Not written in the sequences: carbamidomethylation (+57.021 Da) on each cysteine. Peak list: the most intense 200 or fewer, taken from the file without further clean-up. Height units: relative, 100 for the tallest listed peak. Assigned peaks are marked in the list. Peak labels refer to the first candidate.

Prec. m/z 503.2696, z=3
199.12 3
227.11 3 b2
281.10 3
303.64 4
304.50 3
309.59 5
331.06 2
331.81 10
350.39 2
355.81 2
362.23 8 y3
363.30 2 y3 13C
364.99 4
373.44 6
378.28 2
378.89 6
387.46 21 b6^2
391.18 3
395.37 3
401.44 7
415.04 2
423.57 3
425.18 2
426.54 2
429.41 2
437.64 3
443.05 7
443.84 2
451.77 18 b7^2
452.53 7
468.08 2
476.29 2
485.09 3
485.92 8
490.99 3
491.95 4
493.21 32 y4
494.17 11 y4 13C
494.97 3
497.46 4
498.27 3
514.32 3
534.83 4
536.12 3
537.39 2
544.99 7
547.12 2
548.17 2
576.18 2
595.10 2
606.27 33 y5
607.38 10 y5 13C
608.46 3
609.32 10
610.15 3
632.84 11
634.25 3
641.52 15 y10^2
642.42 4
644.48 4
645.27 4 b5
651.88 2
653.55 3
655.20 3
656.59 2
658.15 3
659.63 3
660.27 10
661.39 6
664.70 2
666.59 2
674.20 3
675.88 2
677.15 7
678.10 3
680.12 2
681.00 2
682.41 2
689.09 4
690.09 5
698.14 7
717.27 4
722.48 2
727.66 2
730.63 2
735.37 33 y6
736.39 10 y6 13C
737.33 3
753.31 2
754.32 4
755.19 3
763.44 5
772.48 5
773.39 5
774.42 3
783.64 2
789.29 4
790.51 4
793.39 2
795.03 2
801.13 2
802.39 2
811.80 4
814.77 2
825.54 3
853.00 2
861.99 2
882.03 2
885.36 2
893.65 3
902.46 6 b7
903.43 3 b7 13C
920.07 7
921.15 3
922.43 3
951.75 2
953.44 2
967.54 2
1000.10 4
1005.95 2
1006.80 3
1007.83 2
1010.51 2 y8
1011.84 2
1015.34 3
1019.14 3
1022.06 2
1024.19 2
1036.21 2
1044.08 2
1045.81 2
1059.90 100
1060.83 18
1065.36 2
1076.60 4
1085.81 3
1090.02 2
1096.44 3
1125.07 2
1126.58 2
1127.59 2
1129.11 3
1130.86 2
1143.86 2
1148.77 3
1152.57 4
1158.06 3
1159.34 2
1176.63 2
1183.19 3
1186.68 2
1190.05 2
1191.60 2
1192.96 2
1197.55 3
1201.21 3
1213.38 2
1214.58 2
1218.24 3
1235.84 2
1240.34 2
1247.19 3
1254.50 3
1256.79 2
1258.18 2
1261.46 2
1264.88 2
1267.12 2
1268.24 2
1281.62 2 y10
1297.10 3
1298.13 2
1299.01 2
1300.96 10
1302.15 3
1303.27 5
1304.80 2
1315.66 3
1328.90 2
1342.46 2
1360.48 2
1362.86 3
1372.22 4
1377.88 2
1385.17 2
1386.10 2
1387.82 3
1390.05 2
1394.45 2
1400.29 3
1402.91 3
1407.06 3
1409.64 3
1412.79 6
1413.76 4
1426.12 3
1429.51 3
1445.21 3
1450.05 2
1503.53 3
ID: LLRDFQELMNTK, 99%
Monoisotopic mass: 1506.7864 Da; From protein: Keratin, type II cytoskeletal 1 (Krt1, P04104); Residues: 469-480; Species: Mus musculus; Neutral mass: 1506.787 Da; Order taken from the database: R3-D4, N10-K12

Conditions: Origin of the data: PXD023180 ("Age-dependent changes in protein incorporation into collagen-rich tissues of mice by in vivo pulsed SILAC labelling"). Source species: Mus musculus. Recorded for this sample: treatment: pulsed SILAC heavy lysine diet. Peptides were generated by digestion with trypsin. Which fragmentation method? CID. Expect fragment mass errors of up to 0.5 m/z.